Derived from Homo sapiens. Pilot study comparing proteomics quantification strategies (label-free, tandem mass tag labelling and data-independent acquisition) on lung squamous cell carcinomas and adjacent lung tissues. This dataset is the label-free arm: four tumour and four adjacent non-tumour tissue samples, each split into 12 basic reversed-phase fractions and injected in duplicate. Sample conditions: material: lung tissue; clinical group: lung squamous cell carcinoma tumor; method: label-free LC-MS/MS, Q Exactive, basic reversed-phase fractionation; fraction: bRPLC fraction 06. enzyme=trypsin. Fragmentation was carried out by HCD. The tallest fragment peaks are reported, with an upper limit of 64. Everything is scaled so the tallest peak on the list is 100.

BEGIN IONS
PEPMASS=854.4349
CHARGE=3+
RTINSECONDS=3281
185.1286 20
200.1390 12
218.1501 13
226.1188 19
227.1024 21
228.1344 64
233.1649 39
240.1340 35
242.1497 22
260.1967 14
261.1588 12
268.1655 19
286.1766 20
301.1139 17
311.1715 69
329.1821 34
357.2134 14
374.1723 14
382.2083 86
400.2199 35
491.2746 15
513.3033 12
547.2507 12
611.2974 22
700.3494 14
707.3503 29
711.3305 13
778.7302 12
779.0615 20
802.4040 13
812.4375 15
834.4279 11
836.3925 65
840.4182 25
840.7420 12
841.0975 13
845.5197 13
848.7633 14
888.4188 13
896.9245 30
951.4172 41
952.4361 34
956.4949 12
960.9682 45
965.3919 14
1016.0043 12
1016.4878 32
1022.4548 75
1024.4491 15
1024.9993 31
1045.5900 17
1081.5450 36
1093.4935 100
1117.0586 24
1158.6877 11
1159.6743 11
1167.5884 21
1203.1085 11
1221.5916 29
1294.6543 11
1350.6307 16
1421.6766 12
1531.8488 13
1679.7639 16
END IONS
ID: (+43.01)-LATALQKLEEAEKAADESERGMK
P(correct): 99%
Calculated monoisotopic mass: 2560.2803 Da | Precursor error: +1.0 ppm | Share of listed intensity explained: 73%
Annotation: 185.1286 internal AL | 200.1390 a2 | 228.1344 b2 | 242.1497 internal LQ | 268.1655 internal TAL-H2O | 286.1766 internal TAL | 311.1715 b3-H2O | 329.1821 b3 | 357.2134 internal ATAL | 382.2083 b4-H2O | 400.2199 b4 | 491.2746 y4 | 513.3033 b5 | 547.2507 y10^2 | 611.2974 y11^2 | 707.3503 y6 | 711.3305 y13^2 | 778.7302 y21^3 | 779.0615 y21^3+i | 802.4040 y22^3 | 836.3925 y7 | 848.7633 prec-NH3^3 | 888.4188 y16-NH3^2 | 896.9245 y16^2 | 951.4172 y8 | 960.9682 y17^2 | 1016.0043 y18-H2O^2 | 1016.4878 y18-NH3^2 | 1022.4548 y9 | 1024.9993 y18^2 | 1081.5450 y19^2 | 1093.4935 y10 | 1117.0586 y20^2 | 1167.5884 y21^2 | 1203.1085 y22^2 | 1221.5916 y11 | 1350.6307 y12 | 1421.6766 y13 | 1679.7639 y15